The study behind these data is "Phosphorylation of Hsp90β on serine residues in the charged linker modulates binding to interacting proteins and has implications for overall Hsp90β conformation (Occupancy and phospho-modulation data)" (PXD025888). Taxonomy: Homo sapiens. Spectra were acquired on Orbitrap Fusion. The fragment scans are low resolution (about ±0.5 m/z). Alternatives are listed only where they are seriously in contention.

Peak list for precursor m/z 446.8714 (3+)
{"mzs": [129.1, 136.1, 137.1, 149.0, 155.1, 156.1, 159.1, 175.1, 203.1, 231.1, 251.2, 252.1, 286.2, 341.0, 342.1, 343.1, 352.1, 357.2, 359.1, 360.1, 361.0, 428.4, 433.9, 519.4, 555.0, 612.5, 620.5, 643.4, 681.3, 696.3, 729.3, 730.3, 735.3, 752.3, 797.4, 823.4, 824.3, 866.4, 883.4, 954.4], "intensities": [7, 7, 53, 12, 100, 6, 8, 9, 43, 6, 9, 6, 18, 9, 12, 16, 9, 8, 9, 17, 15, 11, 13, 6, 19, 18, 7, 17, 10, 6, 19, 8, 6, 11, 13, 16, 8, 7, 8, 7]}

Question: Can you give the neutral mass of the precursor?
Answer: In daltons, 1337.592, from (m/z − 1.00728) × 3.

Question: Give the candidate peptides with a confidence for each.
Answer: VMAGNHGEDAAMK(+8)
Assignment confidence: firm

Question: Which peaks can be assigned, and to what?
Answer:
137.1 y1-H2O
155.1 y1
203.1 a2
231.1 b2
286.2 y2
357.2 y3
359.1 b4
428.4 y4
433.9 y8 2+
519.4 y10 2+
555.0 y11 2+
620.5 y12 2+
729.3 y7
730.3 y7 isotope
866.4 y8

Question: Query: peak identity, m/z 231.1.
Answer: That's b2 at m/z 231.1, in other words the first 2 residues (VM), charge 1+.

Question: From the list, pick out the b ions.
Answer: b2 and b4.